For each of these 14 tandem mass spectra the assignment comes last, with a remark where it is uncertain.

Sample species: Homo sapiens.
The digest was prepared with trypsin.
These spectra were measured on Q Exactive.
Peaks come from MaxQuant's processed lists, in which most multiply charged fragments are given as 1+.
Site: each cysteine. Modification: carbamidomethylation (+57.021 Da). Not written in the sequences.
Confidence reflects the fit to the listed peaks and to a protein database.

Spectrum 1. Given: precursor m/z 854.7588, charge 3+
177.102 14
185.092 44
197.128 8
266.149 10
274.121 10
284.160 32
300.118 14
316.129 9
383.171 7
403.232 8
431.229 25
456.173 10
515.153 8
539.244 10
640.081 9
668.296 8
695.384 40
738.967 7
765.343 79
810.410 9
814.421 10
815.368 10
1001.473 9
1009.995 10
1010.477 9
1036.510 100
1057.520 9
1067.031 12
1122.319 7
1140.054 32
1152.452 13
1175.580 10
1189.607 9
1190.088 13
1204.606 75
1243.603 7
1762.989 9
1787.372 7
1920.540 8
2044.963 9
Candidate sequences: {"SPVFLFEDHTGKPAPEDYPLFR": "90%"}
Share of listed intensity explained: 59% | Protein: Collagen alpha-1(XI) chain (COL11A1, P12107) | Protein's organism: Homo sapiens | Neutral mass: 2561.255 Da
Fragment annotation:
185.092  b2
197.128  int PV
266.149  b3-H2O
284.160  b3
403.232  a4
431.229  b4
695.384  y5
810.410  y6
814.421  y14^2
1001.473  y17-NH3^2
1009.995  y17^2
1036.510  y8
1057.520  y18-H2O^2
1140.054  y19^2
1189.607  y20^2
1204.606  y10

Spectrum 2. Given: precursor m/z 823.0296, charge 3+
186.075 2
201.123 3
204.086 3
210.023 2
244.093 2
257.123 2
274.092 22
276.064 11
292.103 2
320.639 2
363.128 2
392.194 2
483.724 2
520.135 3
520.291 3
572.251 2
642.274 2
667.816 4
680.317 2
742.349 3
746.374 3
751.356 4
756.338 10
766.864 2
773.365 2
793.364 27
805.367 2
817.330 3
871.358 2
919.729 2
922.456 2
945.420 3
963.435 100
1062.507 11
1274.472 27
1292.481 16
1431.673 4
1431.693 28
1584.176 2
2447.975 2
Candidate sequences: {"QQCKDIDECDIVPDACKGGMK": "90%"}
Share of listed intensity explained: 60% | Protein: EGF-containing fibulin-like extracellular matrix protein 1 (EFEMP1, Q12805) | Protein's organism: Homo sapiens | Neutral mass: 2466.067 Da
Fragment annotation:
257.123  b2
276.064  int CD
392.194  y4
520.135  int DECD
520.291  y5
572.251  int PDACK
680.317  y6
751.356  y7
756.338  b6-NH3
871.358  b7-NH3
945.420  y9-H2O
963.435  y9
1062.507  y10
1274.472  b10-H2O
1292.481  b10

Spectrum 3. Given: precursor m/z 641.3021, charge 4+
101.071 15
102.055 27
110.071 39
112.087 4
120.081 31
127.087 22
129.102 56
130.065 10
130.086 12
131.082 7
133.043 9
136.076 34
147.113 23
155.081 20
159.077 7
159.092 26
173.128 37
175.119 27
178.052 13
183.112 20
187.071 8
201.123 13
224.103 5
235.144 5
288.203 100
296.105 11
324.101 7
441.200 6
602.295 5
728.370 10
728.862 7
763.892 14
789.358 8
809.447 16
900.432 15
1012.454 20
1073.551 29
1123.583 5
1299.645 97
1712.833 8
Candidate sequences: {"GPWCYVSGEAGVPEKRPCEDLR": "90%"}
Share of listed intensity explained: 58% | Protein: Phosphoinositide-3-kinase-interacting protein 1 (PIK3IP1, Q96FE7) | Protein's organism: Homo sapiens | Neutral mass: 2561.179 Da
Fragment annotation:
102.055  immonium E
112.087  immonium R-NH3
127.087  a2
133.043  immonium C(cam)
136.076  immonium Y
155.081  b2
159.077  int GE-CO
159.092  immonium W
175.119  y1
187.071  int GE
288.203  y2
296.105  int CY-CO
324.101  int CY
728.370  y12^2
763.892  y13^2
789.358  y6
900.432  y16^2
1073.551  y8
1299.645  y10
1712.833  y15

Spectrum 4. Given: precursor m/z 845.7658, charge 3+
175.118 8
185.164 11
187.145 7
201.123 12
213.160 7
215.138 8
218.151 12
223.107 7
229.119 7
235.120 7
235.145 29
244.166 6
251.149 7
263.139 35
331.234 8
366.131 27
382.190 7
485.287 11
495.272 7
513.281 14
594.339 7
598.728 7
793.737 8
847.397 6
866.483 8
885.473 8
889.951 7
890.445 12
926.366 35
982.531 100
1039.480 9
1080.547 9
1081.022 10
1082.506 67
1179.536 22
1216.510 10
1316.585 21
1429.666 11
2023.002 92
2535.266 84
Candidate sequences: {"VYIHPFHLVIHNESTCEQLAK": "90%"}
Share of listed intensity explained: 42% | Protein: Angiotensinogen (AGT, P01019) | Protein's organism: Homo sapiens | Neutral mass: 2534.276 Da
Fragment annotation:
201.123  y2-NH3
218.151  y2
235.145  a2
263.139  b2
331.234  y3
382.190  int HPF
485.287  a4
495.272  b4-H2O
513.281  b4
594.339  int PFHLV
885.473  b15-H2O^2
889.951  y15^2
890.445  y15^2 13C
1080.547  y18^2
1179.536  y10
1316.585  y11
1429.666  y12
2023.002  y17

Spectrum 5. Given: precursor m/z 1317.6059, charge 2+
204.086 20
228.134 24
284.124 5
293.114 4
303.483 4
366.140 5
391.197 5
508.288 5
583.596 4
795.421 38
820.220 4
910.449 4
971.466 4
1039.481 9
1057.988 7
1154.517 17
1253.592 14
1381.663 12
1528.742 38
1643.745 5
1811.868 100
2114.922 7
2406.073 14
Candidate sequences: {"VQYESSEPADFKVDEDGMVYAVR": "99%"}
Share of listed intensity explained: 82% | Protein: Cadherin-2 (CDH2, P19022) | Protein's organism: Homo sapiens | Neutral mass: 2633.197 Da
Fragment annotation:
228.134  b2
284.124  int PAD
293.114  int YE
391.197  b3
508.288  y4
795.421  y7
910.449  y8
1039.481  y9
1057.988  y19^2
1154.517  y10
1253.592  y11
1381.663  y12
1528.742  y13
1643.745  y14
1811.868  y16

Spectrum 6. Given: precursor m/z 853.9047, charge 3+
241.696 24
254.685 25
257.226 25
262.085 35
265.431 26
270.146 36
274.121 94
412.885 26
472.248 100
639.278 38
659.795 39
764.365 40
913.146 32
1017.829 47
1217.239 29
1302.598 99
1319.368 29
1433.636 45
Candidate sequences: none found
Neutral mass: 2558.692 Da

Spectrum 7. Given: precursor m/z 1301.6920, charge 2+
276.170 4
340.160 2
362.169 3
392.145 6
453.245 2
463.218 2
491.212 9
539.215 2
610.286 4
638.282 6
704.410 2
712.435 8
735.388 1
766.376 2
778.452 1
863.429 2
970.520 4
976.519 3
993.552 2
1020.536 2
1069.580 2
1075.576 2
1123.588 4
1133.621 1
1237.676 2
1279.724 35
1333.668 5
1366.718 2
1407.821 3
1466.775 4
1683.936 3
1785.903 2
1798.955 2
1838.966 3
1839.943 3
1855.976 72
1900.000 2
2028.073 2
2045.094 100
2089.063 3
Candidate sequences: {"EGGLPRQVGNKTECALLGFVTDLK": "60%"}
Neutral mass: 2601.369 Da
Fragment annotation:
704.410  y6-H2O
1123.588  y20^2
1237.676  b12
1366.718  b13
1466.775  y13
2028.073  b19

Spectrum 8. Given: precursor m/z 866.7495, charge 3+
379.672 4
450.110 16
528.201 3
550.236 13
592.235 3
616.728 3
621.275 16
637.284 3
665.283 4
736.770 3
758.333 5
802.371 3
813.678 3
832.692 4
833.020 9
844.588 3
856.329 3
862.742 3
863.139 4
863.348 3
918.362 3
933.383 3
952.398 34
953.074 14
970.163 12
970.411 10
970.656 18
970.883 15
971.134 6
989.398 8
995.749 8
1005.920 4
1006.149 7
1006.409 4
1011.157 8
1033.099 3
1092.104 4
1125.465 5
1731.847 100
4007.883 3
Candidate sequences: none found
Neutral mass: 2597.227 Da

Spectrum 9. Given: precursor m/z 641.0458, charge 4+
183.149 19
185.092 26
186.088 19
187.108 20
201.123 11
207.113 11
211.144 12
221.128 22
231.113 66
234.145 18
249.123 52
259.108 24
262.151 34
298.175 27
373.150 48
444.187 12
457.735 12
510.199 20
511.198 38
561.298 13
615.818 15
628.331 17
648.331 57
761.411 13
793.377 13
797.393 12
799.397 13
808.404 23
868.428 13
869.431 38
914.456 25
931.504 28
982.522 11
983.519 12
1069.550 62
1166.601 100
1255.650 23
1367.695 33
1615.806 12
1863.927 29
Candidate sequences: not identified
Neutral mass: 2560.154 Da

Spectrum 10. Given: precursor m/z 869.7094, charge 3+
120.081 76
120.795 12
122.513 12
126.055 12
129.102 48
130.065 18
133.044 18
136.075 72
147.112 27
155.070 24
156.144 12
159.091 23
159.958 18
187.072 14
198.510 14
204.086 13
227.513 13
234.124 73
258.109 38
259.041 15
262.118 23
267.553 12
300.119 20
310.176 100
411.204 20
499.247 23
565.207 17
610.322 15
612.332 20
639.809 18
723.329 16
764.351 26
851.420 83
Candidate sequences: no peptide assigned
Neutral mass: 2606.106 Da

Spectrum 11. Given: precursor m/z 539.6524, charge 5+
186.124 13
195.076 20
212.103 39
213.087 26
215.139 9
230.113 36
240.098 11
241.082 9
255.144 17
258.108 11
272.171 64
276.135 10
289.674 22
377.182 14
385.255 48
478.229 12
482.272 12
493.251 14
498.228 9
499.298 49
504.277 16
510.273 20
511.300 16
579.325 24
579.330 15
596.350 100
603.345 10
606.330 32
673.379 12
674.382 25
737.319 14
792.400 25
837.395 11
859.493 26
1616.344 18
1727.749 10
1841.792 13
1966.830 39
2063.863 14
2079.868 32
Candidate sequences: unknown
Neutral mass: 2693.226 Da

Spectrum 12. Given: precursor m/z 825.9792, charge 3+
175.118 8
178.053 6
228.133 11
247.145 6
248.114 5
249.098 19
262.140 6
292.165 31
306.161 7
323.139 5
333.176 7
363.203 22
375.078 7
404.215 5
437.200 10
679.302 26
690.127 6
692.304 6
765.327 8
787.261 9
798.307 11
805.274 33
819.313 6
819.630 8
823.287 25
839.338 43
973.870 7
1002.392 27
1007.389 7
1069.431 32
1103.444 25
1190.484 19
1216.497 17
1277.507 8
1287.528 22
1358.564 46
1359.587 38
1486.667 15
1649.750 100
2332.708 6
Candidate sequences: {"TEDGGWEWSDDEFDEESEEGK": "55%"}
Neutral mass: 2474.916 Da
Fragment annotation:
333.176  y3
1069.431  y9

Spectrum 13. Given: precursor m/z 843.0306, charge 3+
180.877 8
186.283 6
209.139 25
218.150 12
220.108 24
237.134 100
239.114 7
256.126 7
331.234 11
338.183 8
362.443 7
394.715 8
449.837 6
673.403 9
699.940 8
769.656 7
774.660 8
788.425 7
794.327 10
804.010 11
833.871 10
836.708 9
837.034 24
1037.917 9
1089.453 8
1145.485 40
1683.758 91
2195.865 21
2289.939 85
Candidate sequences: unidentified
Neutral mass: 2526.070 Da

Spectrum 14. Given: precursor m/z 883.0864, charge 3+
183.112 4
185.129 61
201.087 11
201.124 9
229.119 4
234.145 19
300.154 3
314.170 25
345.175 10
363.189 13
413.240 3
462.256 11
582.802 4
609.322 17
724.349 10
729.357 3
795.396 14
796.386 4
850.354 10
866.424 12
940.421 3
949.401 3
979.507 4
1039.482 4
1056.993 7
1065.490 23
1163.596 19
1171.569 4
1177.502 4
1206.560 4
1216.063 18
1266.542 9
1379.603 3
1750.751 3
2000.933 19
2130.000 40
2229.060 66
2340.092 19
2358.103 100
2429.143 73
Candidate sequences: no reliable match
Neutral mass: 2646.237 Da